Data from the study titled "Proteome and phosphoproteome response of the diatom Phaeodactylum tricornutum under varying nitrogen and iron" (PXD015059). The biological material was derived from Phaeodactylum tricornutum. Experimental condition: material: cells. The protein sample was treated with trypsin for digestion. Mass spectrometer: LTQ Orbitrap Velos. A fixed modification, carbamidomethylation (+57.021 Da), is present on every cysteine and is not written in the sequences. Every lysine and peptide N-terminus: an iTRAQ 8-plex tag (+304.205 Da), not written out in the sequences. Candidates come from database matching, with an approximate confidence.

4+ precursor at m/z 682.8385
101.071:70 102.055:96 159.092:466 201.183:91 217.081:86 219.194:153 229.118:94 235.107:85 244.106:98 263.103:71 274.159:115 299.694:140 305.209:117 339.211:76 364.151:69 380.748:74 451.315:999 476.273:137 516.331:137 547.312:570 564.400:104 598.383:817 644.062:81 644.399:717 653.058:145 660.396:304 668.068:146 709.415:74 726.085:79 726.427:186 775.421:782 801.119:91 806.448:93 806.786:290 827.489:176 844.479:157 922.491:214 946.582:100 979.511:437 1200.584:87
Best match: NGAIDFGWDTFDEETQFK, confident, 99%
Theoretical neutral mass: 2727.3278 Da | Matched intensity: 67% | Bonds covered: 9 of 17 | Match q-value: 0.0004 | Measured neutral mass: 2727.325 Da | Stretches of unproven order: N1-G2, W8-E14, T15-Q16
Fragment ions:
* 451.315 = y(1)
* 598.383 = y(2)
* 775.421 = b(5)
* 547.312 = b(3)
* 159.092 = immonium W
* 979.511 = b(7)
* 660.396 = b(4)
* 922.491 = b(6)
* 827.489 = y(4)
* 299.694 = y(2)(2+)
* 476.273 = b(2)
* 305.209 = intact tag
* 244.106 = int(GW)
* 102.055 = immonium E
* 229.118 = int(ID)
* 217.081 = int(DT)
* 235.107 = int(DF-CO)
* 709.415 = y(3)-NH3
* 263.103 = int(DF)
* 101.071 = immonium Q
* 364.151 = int(DTF)